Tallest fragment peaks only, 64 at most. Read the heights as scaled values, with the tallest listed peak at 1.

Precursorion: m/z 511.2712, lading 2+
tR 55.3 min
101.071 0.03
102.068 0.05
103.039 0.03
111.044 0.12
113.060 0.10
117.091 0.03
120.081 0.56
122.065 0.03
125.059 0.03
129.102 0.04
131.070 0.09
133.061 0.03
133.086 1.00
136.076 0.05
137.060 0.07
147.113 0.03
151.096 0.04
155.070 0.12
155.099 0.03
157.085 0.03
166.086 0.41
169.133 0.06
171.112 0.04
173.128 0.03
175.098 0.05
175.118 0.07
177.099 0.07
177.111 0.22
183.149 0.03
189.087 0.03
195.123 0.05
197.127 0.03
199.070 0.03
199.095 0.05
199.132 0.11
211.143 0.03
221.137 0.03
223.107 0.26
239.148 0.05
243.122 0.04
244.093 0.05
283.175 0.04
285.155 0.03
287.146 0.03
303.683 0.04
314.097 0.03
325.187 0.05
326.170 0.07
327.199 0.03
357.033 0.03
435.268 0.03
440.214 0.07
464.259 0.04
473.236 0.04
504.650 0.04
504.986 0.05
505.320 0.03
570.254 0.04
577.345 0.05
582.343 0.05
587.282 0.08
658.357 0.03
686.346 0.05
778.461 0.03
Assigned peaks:
ion	m/z
y1	166.086
y2	223.107
b3	325.187
b4	440.214
b5	587.282
b6	686.346
b5-NH3	570.254
a6	658.357
internal PID	326.170
internal PIDF	473.236
F immonium	120.081
Proposed sequence: NPIDFVLGF (99%)
Calculated mass: 1020.5280 Da; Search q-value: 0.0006; Termini: one end was not made by the enzyme

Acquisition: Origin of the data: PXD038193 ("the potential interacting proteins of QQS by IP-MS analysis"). Species sampled: Arabidopsis thaliana. The sample: material: anthers; time: flower stage 12-15; genotype: wild type; extract: anti-FLAG immunoprecipitation. Peptides were generated by digestion with trypsin. Recorded with HCD fragmentation (instrument: LTQ).